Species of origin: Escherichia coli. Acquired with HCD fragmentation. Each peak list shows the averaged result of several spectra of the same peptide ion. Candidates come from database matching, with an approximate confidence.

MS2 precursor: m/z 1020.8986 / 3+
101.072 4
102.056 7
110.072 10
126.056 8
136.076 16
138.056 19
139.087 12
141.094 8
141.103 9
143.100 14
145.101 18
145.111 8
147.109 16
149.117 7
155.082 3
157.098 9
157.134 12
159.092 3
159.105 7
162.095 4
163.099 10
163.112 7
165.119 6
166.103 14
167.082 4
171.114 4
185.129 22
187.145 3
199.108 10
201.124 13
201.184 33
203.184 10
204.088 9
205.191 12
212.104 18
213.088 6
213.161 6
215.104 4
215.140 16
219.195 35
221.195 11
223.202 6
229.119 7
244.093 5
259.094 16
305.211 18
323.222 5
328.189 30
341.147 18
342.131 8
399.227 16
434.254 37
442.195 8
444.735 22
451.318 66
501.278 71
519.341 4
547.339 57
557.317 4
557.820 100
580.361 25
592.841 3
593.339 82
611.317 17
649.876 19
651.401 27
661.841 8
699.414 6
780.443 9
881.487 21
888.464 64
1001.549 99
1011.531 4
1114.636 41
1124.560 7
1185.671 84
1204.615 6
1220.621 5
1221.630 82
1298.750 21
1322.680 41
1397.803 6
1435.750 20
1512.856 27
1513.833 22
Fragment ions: 451.318 y1+ +K[+304.2054], 580.361 y2+ +E, 651.401 y3+ +A, 780.443 y4+ +E, 881.487 y5+ +T, 1124.560 y7+ +NE, 1221.630 y8+ +P, 611.317 y8++, 1322.680 y9+ +T, 661.841 y9++, 1435.750 y10+ +I, 434.254 b1+ +[+304.2054]-E, 547.339 b2+ +L, 888.464 b5+ +PDE, 1001.549 b6+ +L, 1114.636 b7+ +L, 1185.671 b8+ +A, 1298.750 b9+ +L, 1397.803 b10+ +V, 1512.856 b11+ +D, 1204.615 y8-NH3+, 519.341 a2+, 157.134 internal LA-CO, 171.114 internal TP-CO, 185.129 internal LA, 187.145 internal IT-CO, 199.108 internal TP, 201.124 internal DI-CO, 212.104 internal PN, 213.088 internal PD, 213.161 internal LV, 215.104 internal VD, 215.140 internal IT, 229.119 internal DI, 244.093 internal NE, 328.189 internal LVD, 341.147 internal PNE, 342.131 internal PDE, 399.227 internal ALVD, 442.195 internal TPNE, 102.056 E immonium, 305.211 tag ion
Top candidate: [+304.2054]-ELPDELLALVDIITPNETEAEK[+304.2054] [99%]
Mods: an iTRAQ 8-plex tag on the N-terminus and an iTRAQ 8-plex tag on K22; Chemical formula: C122[13C]14H226N30[15N]2O46; Cleavages seen: 18 of 21; Taxon: Escherichia coli; Order taken from the database: P3-E5, N16-E17